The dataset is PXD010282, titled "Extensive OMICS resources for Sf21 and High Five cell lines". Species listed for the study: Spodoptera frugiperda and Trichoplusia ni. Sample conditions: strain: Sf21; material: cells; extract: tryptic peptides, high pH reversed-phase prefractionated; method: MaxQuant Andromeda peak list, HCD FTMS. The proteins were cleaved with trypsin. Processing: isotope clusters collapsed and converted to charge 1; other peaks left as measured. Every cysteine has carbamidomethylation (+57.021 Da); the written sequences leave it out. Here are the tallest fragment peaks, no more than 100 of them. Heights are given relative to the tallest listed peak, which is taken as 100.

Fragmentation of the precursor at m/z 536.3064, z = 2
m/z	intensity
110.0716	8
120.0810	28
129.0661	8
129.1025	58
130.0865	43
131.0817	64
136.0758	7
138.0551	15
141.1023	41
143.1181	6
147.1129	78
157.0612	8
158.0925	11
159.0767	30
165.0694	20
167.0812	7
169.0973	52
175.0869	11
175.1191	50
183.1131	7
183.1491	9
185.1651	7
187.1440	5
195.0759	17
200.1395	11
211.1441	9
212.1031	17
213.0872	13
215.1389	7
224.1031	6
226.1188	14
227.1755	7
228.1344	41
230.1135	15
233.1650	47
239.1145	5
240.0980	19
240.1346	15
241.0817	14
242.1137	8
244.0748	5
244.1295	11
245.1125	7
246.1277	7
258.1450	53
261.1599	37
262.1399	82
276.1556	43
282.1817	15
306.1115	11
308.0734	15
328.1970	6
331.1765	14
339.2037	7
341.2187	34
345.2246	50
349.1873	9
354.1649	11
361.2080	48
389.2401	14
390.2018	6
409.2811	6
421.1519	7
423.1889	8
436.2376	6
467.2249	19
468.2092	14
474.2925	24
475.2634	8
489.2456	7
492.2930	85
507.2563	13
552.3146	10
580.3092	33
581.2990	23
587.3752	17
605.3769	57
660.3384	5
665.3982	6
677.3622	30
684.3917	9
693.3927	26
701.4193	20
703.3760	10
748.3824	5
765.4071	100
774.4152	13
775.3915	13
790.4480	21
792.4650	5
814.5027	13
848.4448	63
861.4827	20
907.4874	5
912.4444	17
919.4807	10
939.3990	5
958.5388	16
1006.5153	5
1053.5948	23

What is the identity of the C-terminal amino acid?
The residue is lysine (K).

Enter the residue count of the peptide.
9 amino acid residues.

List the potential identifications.
QELNLLVDK [0.99]

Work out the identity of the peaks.
y2 (262.1399); y1 (147.1129); y1-H2O (129.1025); y3 (361.2080); y1-NH3 (130.0865); int LNL (341.2187); b5-H2O (580.3092); b6-H2O (693.3927); y4 (474.2925); b5-NH3 (581.2990); y6 (701.4193); b2-H2O (240.0980); b4-H2O (467.2249); y5 (587.3752); a2 (230.1135); b2-NH3 (241.0817); b4-NH3 (468.2092); y7 (814.5027); b3-NH3 (354.1649); y2-H2O (244.1295); y6-NH3 (684.3917); y2-NH3 (245.1125); b7-H2O (792.4650); b8-H2O (907.4874)

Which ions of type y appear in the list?
y1, y2, y3, y4, y5, y6 and y7.

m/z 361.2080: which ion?
The peak at m/z 361.2080 comes from y3, that is, the last 3 residues (VDK), charge 1+.

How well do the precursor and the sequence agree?
Computed m/z 536.3059, giving +1.0 ppm error.

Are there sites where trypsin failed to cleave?
None were missed.